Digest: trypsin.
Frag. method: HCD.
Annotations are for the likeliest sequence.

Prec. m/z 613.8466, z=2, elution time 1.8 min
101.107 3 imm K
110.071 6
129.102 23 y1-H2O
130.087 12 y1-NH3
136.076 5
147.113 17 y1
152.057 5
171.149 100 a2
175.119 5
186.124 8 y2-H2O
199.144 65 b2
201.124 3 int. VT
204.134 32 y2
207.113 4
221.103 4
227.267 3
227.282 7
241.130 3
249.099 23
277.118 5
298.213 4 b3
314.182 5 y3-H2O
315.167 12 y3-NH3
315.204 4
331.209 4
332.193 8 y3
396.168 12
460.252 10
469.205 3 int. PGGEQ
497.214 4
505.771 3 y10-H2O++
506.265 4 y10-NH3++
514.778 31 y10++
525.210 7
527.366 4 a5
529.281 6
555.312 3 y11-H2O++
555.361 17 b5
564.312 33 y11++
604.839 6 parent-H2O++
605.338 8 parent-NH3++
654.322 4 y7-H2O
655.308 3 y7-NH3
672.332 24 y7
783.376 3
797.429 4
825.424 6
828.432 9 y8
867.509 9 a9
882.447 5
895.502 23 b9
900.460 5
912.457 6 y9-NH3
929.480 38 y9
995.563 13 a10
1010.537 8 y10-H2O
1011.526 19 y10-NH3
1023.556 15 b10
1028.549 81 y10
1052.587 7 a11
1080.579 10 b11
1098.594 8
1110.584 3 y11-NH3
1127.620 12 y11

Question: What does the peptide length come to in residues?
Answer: 12 residues.

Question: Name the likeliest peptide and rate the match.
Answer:
1. VVVTRPGGEQGK - secure

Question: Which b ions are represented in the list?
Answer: b2, b3, b5, b9, b10 and b11.

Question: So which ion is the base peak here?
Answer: m/z 171.149, ion a2, the first 2 residues (VV), charge 1+, minus CO.

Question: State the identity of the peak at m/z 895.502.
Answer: What appears at m/z 895.502 is b9, namely the first 9 residues (VVVTRPGGE), charge 1+.

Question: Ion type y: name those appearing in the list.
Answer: y1, y2, y3, y7, y8, y9, y10 and y11.